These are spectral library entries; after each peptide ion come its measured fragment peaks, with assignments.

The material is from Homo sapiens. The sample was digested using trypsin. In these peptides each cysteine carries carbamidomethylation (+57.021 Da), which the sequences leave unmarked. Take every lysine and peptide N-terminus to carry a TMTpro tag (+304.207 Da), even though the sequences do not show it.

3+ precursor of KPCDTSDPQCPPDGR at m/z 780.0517
112.087 39 immonium R-NH3
115.087 36
116.071 23
158.092 47 y1-NH3
172.114 22
173.157 24
175.119 110 y1
213.089 30 int. DP
215.114 50 y2-NH3
226.119 66 int. PQ
230.096 23 int. PC-CO
230.170 212
232.141 921 y2
232.177 57
238.083 19
248.194 24
258.091 41 int. PC
287.135 19
304.231 28
305.215 175 cleaved tag
310.140 59 int. PPD
322.241 77
347.167 23 y3
373.118 26 int. PCD
384.188 73
385.171 42
386.150 62 int. PQC
388.288 118
404.283 53
427.193 30 y4-NH3
444.219 46 y4
451.320 48
470.170 24 int. CPPD
481.241 109
508.354 20
523.263 25 y5-H2O
524.246 117 y5-NH3
541.273 270 y5
576.381 59
676.224 52 int. PCDTSD
684.277 30 y6-NH3
695.283 28 int. PQCPPD
701.303 69 y6
709.522 153 a1
732.432 29
737.516 313 b1
739.401 32
748.399 21
909.392 44 y8-NH3
926.415 999 y8
1109.627 121 b4
1156.710 23
1229.521 50 y11
1252.596 44
1394.724 20 b7-H2O
1399.849 42
1403.865 33
1404.872 87
1412.733 193 b7
1541.791 57
1559.990 309
1601.635 45 y14
1602.635 121
1637.853 21 b9
Certainty: 99%

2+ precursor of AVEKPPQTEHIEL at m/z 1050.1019
110.071 595 immonium H
173.150 76
223.155 468 int. HI-CO
230.170 485
232.177 131
243.134 150 y2-H2O
249.098 104 int. EH-H2O
251.150 527 int. HI
267.109 167 int. EH
305.214 634 cleaved tag
323.171 126 int. PPQ
348.256 291 a1
362.182 195 int. EHI-H2O
368.156 192 int. TEH
376.251 903 b1
380.193 235 int. EHI
388.288 453
406.208 67
424.219 113 int. PPQT
447.325 108 a2
475.320 438 b2
481.240 83 int. TEHI
509.235 103 int. EHIE
511.287 250 y4
525.266 91
535.251 75
553.261 342 int. PPQTE
562.352 108 int. EK
576.367 90 a3
593.268 118 int. PQTEH
604.362 531 b3
621.388 160
661.420 72 int. VEK
662.325 270
690.320 516 int. PPQTEH
706.351 80 int. PQTEHI
775.409 143
803.404 235
876.528 114
881.546 154
932.447 187
950.458 68
966.488 108 y8
1008.669 284 a4
1036.664 990 b4
1045.531 102 y9-H2O
1063.541 751 y9
1133.717 162 b5
1330.834 119 a7
1358.828 364 b7
1415.868 78
1441.864 88 b8-H2O
1459.877 263 b8
1544.893 69
1560.923 211 a9
1570.863 67
1570.907 169 b9-H2O
1588.919 999 b9
1697.983 684 a10
1707.965 72 b10-H2O
1725.976 861 b10
1811.067 117 a11
1839.062 113 b11
1968.104 121 b12
Certainty: 99%